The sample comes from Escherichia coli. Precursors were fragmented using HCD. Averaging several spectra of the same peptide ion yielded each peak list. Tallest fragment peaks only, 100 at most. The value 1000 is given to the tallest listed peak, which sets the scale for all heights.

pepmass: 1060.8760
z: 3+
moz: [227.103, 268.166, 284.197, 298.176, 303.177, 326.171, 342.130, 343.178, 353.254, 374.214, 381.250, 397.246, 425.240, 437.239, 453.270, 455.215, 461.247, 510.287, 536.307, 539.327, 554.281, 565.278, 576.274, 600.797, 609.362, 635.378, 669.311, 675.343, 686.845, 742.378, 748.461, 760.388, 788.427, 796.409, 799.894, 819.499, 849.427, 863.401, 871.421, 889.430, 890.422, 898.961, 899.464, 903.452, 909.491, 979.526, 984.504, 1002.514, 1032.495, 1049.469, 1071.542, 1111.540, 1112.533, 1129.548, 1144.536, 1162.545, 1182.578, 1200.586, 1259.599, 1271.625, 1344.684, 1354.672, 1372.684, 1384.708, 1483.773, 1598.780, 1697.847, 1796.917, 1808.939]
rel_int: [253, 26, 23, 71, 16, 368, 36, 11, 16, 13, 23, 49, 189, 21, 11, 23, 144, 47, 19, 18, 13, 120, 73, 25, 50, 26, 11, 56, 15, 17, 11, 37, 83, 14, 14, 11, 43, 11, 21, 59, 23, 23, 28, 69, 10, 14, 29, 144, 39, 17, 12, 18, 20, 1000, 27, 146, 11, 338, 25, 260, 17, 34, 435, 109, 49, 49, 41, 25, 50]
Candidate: GPLLESYEIC(+57.02)PIPEVVLAAPEDLVDSAQR, probability 98%
Modifications: carbamidomethylation on C10
Elemental formula: C141H226N34O47S
Calculated monoisotopic mass: 3179.6060 Da
Labelled peaks: 227.103: PE internal; 268.166: b3; 284.197: VLA internal; 303.177: y2; 326.171: PEV internal; 342.130: PED internal; 353.254: a4; 374.214: y3; 381.250: b4; 425.240: PEVV internal; 437.239: PIPE internal; 453.270: PLLE internal; 455.215: PEDL internal; 461.247: y4; 510.287: b5; 536.307: PIPEV internal; 554.281: PEDLV internal; 565.278: y10++; 576.274: y5; 600.797: y11++; 609.362: PEVVLA internal; 635.378: PIPEVV internal; 669.311: PEDLVD internal; 675.343: y6; 760.388: b7; 788.427: y7; 871.421: b8-H2O; 889.430: b8; 890.422: b8 isotope; 903.452: y8; 984.504: b9-H2O; 1002.514: b9; 1032.495: y9; 1111.540: y10-H2O; 1112.533: y10-H2O isotope; 1129.548: y10; 1144.536: b10-H2O; 1162.545: b10; 1182.578: y11-H2O; 1200.586: y11; 1259.599: b11; 1271.625: y12; 1344.684: a12; 1354.672: b12-H2O; 1372.684: b12; 1384.708: y13; 1483.773: y14; 1598.780: b14; 1697.847: b15; 1796.917: b16; 1808.939: y17